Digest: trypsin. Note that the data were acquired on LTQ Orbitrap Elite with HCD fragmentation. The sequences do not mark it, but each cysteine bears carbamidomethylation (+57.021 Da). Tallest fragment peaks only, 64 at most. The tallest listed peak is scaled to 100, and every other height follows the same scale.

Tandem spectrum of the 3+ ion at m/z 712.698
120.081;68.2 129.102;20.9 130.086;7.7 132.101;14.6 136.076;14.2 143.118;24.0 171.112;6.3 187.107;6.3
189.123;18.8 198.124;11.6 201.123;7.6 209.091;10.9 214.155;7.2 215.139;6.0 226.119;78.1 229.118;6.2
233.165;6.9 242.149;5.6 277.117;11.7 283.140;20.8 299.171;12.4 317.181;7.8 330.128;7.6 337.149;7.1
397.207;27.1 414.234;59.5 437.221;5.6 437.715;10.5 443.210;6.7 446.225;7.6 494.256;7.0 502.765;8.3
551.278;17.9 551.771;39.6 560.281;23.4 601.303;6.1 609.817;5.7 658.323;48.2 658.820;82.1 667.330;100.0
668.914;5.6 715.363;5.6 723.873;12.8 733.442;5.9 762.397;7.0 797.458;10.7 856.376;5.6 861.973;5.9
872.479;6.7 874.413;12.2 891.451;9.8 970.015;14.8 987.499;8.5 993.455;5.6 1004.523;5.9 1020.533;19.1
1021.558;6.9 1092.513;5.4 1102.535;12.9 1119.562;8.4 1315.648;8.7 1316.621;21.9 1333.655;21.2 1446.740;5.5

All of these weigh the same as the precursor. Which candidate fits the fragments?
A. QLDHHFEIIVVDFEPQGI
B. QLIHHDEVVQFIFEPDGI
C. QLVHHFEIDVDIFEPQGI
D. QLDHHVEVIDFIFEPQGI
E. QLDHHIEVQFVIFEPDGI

Candidate C. Match counts for b and y ions: 8 for A, 5 for B, 17 for C, 10 for D and 5 for E.

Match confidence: near certain, 99%
Assignments:
b11(2+): 667.33
b11-17(2+): 658.82
int PQ: 226.12
immonium F: 120.08
y4: 414.23
b11-18(2+): 658.32
b9-17(2+): 551.77
y4-17: 397.21
b9(2+): 560.28
b11-17: 1316.62
b11: 1333.66
int PQG: 283.14
y2: 189.12
b9-18(2+): 551.28
y1: 132.10
b9-17: 1102.54
b12(2+): 723.87
b5-18(2+): 299.17
b7-17: 874.41
int FE: 277.12
int PQ-28: 198.12
b7-17(2+): 437.72
b7: 891.45
b11-18: 1315.65
b8-17: 987.50
b9: 1119.56
b8(2+): 502.77
y3: 317.18
b7(2+): 446.23
int ID-28: 201.12
int DVD: 330.13
a2: 214.16
b6: 762.40
b8-17(2+): 494.26
int IDVD: 443.21
y2-18: 171.11
int ID: 229.12
b10-17(2+): 601.30
b8: 1004.52
b10(2+): 609.82
b7-18(2+): 437.22
b2: 242.15
b12-17(2+): 715.36
b12: 1446.74